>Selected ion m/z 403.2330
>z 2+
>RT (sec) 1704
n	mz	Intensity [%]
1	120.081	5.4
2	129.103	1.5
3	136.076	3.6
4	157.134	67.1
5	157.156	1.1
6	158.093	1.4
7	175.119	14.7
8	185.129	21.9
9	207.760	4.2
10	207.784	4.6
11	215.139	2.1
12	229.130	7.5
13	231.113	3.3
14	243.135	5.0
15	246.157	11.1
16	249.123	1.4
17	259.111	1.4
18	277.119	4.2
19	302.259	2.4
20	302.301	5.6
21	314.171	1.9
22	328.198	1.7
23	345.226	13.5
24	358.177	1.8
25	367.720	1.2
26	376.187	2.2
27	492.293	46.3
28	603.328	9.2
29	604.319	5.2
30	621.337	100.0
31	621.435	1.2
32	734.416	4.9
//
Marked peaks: imm(F) = 120.081, a2 = 157.134, y1-NH3 = 158.093, y1 = 175.119, b2 = 185.129, int(LE-CO) = 215.139, y2-NH3 = 229.130, int(LE) = 243.135, y2 = 246.157, int(EF-CO) = 249.123, int(EF) = 277.119, b3 = 314.171, y3-NH3 = 328.198, y3 = 345.226, int(EFV-H2O) = 358.177, int(EFV) = 376.187, y4 = 492.293, y5-H2O = 603.328, y5 = 621.337, y6 = 734.416
Potential peptides:
  ALEFVAR (confidence 0.99)
Explained intensity: 90%; Backbone bonds with an ion: 6 of 6; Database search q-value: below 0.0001; Protein match: Collagen alpha-3(VI) chain (COL6A3, P12111); Order not shown by the fragments: none

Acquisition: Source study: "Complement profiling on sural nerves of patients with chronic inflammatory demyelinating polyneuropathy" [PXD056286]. Sample origin: Homo sapiens. Recorded for this sample: material: sural nerve. The proteins had been digested by trypsin. The fragmentation method was HCD, and the measurements were made on Q Exactive HF.